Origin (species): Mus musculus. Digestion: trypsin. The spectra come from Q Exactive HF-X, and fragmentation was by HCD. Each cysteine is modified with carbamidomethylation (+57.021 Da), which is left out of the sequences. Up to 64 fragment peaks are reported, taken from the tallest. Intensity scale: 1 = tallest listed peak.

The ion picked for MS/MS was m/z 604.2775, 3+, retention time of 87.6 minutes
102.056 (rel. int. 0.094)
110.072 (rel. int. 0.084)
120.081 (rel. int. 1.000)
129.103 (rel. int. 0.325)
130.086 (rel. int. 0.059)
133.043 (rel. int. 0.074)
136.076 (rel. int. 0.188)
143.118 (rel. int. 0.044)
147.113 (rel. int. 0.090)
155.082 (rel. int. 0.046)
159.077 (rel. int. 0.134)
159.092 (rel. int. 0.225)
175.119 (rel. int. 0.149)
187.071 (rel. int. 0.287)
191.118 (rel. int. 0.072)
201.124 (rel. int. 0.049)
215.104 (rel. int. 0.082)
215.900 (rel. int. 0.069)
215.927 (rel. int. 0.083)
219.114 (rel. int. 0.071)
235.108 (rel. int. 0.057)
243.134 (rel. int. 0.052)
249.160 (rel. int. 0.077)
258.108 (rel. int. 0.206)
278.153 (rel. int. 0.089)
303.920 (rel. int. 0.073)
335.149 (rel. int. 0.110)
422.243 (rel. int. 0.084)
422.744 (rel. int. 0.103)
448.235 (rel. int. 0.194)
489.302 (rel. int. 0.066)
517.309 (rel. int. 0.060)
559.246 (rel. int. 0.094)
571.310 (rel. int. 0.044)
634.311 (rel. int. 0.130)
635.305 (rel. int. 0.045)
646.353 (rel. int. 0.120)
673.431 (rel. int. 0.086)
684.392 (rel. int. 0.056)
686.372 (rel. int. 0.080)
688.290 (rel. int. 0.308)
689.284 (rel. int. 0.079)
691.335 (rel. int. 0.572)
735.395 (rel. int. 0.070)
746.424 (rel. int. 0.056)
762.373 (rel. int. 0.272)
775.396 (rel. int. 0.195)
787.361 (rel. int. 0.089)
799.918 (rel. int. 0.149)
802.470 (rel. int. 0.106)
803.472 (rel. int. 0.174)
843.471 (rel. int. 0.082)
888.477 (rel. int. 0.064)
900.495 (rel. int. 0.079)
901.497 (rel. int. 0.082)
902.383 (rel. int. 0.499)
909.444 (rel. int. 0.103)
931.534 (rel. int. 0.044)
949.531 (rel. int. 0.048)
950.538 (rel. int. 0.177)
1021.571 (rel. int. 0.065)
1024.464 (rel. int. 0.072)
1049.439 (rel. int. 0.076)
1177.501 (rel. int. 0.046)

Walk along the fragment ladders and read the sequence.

The precursor ion (m/z 604.2775, charge 3+) has a neutral mass of 1809.811 Da.

y ladder, starting at 19.018 for water plus a proton, read from the C-terminus:
y1 175.119: +156.101 = R
y2 335.149: +160.030 = C(+57.02)
y3 448.235: +113.086 = L/I
y4 634.311: +186.076 = W
y5 691.335: +57.024 = G
y6 762.373: +71.038 = A
y7 909.444: +147.071 = F
y8 1024.464: +115.020 = D
What remains between the final y ion and the whole peptide (MH+)? 786.35 = an unresolved gap

Start at 1.007 (a proton) and follow the b series from the N-terminus:
b 559.246: +558.239 = an unresolved gap
b 688.290: +129.044 = E
b 787.361: +99.071 = V
b 902.383: +115.022 = D
b 1049.439: +147.056 = F
b 1177.501: +128.062 = maybe Q, or A + G; order not shown

Sequence with mass gaps: [558.239 Da]EVDFAGWLCR. Mass does not tell L from I, so L stands for either.

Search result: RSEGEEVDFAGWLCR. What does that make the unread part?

RSEGE weighs 558.240, for the gap of 558.239.
Total: 1809.810 Da calculated, 1809.811 Da from the precursor.

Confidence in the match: confident
Fragment matches: imm(F) (120.081) | y5 (691.335) | b8 (902.383) | b6 (688.290) | y6 (762.373) | imm(W) (159.092) | y3 (448.235) | y1 (175.119) | y4 (634.311) | y2 (335.149) | y7 (909.444) | imm(E) (102.056) | b5 (559.246) | b7 (787.361) | int(VD) (215.104) | b9 (1049.439) | imm(C(cam)) (133.043) | y8 (1024.464) | int(FA-CO) (191.118) | int(FA) (219.114) | b11 (1177.501)
Probable co-eluting peptide: DAAFEALGTALK, 2+, precursor 603.82. Ions: y1 (147.113) | b2 (187.071) | b3 (258.108) | y5 (489.302) | y8 (802.470) | y9 (949.531)